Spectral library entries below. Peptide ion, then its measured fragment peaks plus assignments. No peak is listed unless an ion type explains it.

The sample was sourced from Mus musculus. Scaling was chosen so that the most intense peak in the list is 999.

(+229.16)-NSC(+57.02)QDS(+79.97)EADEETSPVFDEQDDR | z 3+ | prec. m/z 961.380
120.081	135	immonium F
158.093	137	y1-NH3
167.082	102	internal SP-H2O
169.134	517	internal PV-CO
175.120	981	y1
185.093	199	internal SP
187.072	115	internal AD
197.129	375	internal PV
217.082	244	internal DE-CO
227.067	103	internal DE-H2O
230.171	518	tag ion
241.082	184	internal EE-H2O
245.077	377	internal DE
259.093	130	internal EE
263.103	104	internal FD
273.120	114	y2-NH3
290.147	924	y2
344.214	396	b1
405.174	137	y3
431.246	358	b2
459.225	121	internal PVFD
533.232	233	y4
563.282	275	a3
591.277	685	b3
644.265	139	y5-H2O
662.276	748	y5
691.341	290	a4
719.336	698	b4
777.302	350	y6
817.337	128	b5-NH3
834.363	611	b5
903.385	446	b6-H3PO4
924.372	673	y7
1023.441	238	y8
1032.426	504	b7-H3PO4
1103.466	298	b8-H3PO4
1120.493	999	y9
1207.525	238	y10
1218.492	350	b9-H3PO4
1308.574	244	y11
1347.535	149	b10-H3PO4
Match confidence: firm, 99%

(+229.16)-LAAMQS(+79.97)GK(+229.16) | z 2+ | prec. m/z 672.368
230.171	221	tag ion
315.260	69	a1
343.255	196	b1
376.277	39	y1
386.298	42	a2
414.292	442	b2
457.335	94	a3
485.330	999	b3
Match confidence: good, 90%

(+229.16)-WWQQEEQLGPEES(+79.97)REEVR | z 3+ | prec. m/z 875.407
112.087	55	immonium R-NH3
155.082	83	internal GP
158.093	76	y1-NH3
159.092	169	immonium W
175.120	423	y1
227.103	66	internal PE
230.171	999	tag ion
240.099	144	internal QE-H2O
241.083	150	internal EE-H2O
258.109	122	internal QE
259.093	63	internal EE
274.188	530	y2
315.146	70	internal WQ
369.142	80	internal QEE-H2O
379.202	55	y6-H3PO4 2+
387.153	50	internal QEE
388.256	162	a1
403.231	93	y3
416.251	439	b1
443.723	58	y7-H3PO4 2+
532.274	75	y4
556.772	66	y9-H3PO4 2+
574.336	94	a2
585.285	65	y10-H3PO4 2+
602.331	332	b2
702.395	80	a3
730.390	381	b3
830.455	52	a4
858.449	215	b4
959.498	57	a5
987.492	214	b5
1055.996	55	y17-H3PO4 2+
1088.536	57	a6
1116.534	185	b6
1169.557	65	y10-H3PO4
1244.594	102	b7
Match confidence: firm, 99%

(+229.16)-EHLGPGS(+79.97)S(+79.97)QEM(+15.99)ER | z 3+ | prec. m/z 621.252
110.072	84	immonium H
155.082	98	internal GP
158.093	23	y1-NH3
175.119	103	y1
212.104	41	internal GPG
230.171	103	tag ion
248.640	105	b2 2+
304.162	39	y2
305.182	38	b3 2+
331.218	90	a1
333.693	138	b4 2+
359.213	440	b1
387.199	72	y3-CH4SO
401.725	20	b6-H2O 2+
410.730	36	b6 2+
451.198	33	y3
468.278	236	a2
478.261	26	b2-H2O
496.273	999	b2
516.242	68	y4-CH4SO
580.241	41	y4
581.362	80	a3
609.357	190	b3
644.301	48	y5-CH4SO
666.379	301	b4
708.300	27	y5
777.322	23	y6-H3PO4
820.454	23	b6
Match confidence: firm, 99%